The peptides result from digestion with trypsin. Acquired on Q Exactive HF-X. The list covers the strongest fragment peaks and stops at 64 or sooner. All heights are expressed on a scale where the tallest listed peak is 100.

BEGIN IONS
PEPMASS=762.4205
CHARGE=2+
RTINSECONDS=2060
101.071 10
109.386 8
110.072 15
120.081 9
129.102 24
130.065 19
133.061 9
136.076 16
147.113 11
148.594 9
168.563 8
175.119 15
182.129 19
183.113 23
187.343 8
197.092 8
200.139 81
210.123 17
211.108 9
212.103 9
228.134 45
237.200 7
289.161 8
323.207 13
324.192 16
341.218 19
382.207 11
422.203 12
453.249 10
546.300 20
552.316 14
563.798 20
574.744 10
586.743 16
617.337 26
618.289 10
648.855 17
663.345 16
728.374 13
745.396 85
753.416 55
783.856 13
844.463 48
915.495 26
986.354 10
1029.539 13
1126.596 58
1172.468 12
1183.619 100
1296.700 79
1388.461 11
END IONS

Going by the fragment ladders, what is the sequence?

Precursor (2+) at m/z 762.4205: neutral mass 1522.826 Da.

The y series is read from the C-terminus and starts from water plus a proton (19.018):
y1 175.119: +156.101 = R
y2 289.161: +114.042 = N
y 546.300: +257.139 = tentatively E + K, or R + T, order unknown
y 617.337: +71.037 = A
y 745.396: +128.059 = Q
y 844.463: +99.067 = V
y 915.495: +71.032 = A
y 1029.539: +114.044 = N
y 1126.596: +97.057 = P
y 1183.619: +57.023 = G
y 1296.700: +113.081 = L/I
From the last y ion to the intact peptide (MH+): 227.13 = tentatively A + R, or L/I + N, or Q + V, order unknown

b ladder, read from the N-terminal end, beginning with a proton (1.007):
b2 228.134: +227.127 = tentatively A + R, or L/I + N, or Q + V, order unknown
b3 341.218: +113.084 = L/I

Partial sequence: [227.127]LGPNAVQA[257.139]NR. L = Leu or Ile.

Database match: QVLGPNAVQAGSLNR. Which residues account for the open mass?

QV accounts for the 227.127 gap (calc. 227.127).
GSL accounts for the 257.139 gap (calc. 257.138).
Peptide mass: 1522.822 Da (calculated).

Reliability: 99%
Explained peaks: a1 101.071, y1 175.119, a2 200.139, b2-H2O 210.123, b2-NH3 211.108, int. PN 212.103, b2 228.134, y2 289.161, b3-H2O 323.207, b3-NH3 324.192, b3 341.218, int. LGPN 382.207, y5 546.300, y11++ 563.798, y6 617.337, y13++ 648.855, b7-NH3 663.345, y7-NH3 728.374, y7 745.396, precursor-H2O++ 753.416, y8 844.463, y9 915.495, y10 1029.539, y11 1126.596, y12 1183.619, y13 1296.700